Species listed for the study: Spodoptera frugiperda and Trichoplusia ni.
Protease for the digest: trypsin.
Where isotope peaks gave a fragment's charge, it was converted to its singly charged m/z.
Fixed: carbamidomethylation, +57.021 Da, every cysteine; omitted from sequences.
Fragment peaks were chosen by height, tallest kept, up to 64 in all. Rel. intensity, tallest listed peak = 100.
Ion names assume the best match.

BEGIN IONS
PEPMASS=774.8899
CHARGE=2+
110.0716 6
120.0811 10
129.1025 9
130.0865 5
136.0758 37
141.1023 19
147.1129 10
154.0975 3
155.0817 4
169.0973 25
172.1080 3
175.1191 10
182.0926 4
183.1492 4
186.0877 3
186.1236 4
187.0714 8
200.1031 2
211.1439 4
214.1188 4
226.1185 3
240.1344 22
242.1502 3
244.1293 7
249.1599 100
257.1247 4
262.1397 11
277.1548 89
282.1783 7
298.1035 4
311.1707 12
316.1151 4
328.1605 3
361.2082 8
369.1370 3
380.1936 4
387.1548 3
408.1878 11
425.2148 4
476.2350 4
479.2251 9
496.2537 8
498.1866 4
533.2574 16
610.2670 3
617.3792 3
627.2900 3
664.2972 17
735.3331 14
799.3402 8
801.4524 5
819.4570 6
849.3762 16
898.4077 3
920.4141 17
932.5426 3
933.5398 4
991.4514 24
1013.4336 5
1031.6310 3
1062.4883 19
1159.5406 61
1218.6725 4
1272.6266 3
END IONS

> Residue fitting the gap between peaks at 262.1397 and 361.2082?
The step is 99.0685; valine (V) has residue mass 99.0684 and matches it.

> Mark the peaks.
147.1129 [y_1]; 262.1397 [y_2]; 361.2082 [y_3]; 476.2350 [y_4]; 533.2574 [y_5]; 664.2972 [y_6]; 735.3331 [y_7]; 849.3762 [y_8]; 920.4141 [y_9]; 991.4514 [y_10]; 1062.4883 [y_11]; 1159.5406 [y_12]; 1272.6266 [y_13]; 277.1548 [b_2]; 129.1025 [y_1-H2O]; 130.0865 [y_1-NH3]; 244.1293 [y_2-H2O]; 249.1599 [a_2]; 141.1023 [internal-PA-CO]; 169.0973 [internal-PA]; 183.1492 [internal-LP-CO]; 186.0877 [internal-AN]; 211.1439 [internal-LP]; 214.1188 [internal-AAA]; 240.1344 [internal-PAA]; 257.1247 [internal-AAN]; 311.1707 [internal-PAAA]; 328.1605 [internal-AAAN]; 425.2148 [internal-PAAAN]; 496.2537 [internal-PAAANA]; 136.0758 [imm Y]

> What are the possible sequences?
IYLPAAANAMGDVDK, probability 0.99

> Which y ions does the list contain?
y1, y2, y3, y4, y5, y6, y7, y8, y9, y10, y11, y12 and y13.